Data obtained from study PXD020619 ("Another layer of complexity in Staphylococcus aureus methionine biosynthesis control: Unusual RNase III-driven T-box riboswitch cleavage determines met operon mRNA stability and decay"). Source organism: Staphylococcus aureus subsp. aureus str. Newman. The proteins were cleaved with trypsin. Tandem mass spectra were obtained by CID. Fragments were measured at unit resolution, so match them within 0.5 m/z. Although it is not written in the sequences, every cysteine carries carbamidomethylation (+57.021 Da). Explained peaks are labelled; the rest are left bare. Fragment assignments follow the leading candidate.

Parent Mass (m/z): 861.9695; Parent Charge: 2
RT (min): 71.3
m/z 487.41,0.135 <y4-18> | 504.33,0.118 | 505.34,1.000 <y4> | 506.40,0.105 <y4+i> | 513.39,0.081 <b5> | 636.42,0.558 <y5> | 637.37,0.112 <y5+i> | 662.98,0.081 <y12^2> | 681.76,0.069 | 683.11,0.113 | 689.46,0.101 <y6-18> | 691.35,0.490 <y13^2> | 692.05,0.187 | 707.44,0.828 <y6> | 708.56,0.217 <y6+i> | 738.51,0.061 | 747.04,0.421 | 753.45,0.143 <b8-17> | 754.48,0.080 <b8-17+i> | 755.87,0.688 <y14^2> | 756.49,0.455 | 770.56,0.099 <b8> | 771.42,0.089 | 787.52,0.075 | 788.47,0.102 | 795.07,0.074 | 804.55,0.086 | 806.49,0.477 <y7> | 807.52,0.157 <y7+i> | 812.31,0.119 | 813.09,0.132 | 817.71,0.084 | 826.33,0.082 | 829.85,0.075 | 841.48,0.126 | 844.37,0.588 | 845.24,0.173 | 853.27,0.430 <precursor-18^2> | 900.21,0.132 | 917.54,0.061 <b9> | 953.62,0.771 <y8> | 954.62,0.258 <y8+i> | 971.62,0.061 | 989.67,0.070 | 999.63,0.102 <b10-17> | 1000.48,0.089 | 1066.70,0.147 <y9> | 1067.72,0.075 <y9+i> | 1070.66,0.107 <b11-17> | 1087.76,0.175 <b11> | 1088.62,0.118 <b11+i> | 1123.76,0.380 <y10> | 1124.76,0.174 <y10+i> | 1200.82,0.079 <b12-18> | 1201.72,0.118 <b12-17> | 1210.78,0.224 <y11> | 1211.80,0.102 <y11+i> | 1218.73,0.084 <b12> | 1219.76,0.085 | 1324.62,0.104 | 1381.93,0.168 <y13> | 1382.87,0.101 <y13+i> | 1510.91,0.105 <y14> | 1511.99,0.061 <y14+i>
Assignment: VIEGNSGLFVAMPSK(+8.01)R(+10.01) (0.99)
Modified residues: a heavy SILAC label on K15 and a heavy SILAC label on R16; Chemical formula: C63[13C]12H125N15[15N]6O22S; Backbone bonds with an ion: 11 of 15; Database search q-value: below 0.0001; Source protein: Putative septation protein SpoVG (spoVG, A6QEF1); Residues: 36-51